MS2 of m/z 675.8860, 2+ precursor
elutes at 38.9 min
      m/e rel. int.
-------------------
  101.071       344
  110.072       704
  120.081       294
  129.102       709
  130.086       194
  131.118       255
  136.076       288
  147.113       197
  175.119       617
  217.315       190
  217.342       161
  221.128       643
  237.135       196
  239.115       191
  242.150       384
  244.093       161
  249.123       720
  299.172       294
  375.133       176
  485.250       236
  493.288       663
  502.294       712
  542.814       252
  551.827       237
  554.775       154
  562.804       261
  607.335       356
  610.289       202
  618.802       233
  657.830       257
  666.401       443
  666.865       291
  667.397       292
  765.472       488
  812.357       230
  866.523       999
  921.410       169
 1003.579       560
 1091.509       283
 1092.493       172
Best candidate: TFVHTVHLLQR 99%
Modifications: none; Formula: C62H99N19O15; Theoretical neutral mass: 1349.7568 Da; Matched intensity: 59%; Cleavages seen: 6 of 10; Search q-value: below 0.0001; Protein: HECT domain E3 ubiquitin protein ligase 4 (Hectd4, E9Q2E4); Residues: 240-250; Taxon: Mus musculus; Order taken from the database: T1-F2, H7-Q10
Explained peaks: 101.071 [immonium Q] | 110.072 [immonium H] | 120.081 [immonium F] | 175.119 [y1] | 221.128 [a2] | 237.135 [int VH] | 239.115 [int HT] | 242.150 [int LQ] | 249.123 [b2] | 485.250 [b4] | 493.288 [y8-H2O^2] | 502.294 [y8^2] | 551.827 [y9^2] | 666.401 [y5] | 765.472 [y6] | 866.523 [y7] | 1003.579 [y8]

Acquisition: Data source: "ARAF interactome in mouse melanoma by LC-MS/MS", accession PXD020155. Source organism: Mus musculus. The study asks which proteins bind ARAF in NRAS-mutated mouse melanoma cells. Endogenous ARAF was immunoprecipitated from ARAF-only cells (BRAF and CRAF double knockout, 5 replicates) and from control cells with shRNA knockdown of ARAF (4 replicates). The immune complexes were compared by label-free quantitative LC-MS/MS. Conditions of this sample: strain: NRAS-mutated mouse melanoma cells; material: cultured melanoma cells; medium: HAM F-12 with 10% fetal bovine serum; extract: anti-ARAF immunoprecipitation, on-bead tryptic digest. Proteins were digested with trypsin. The spectra come from Q Exactive HF-X, and fragmentation was by HCD.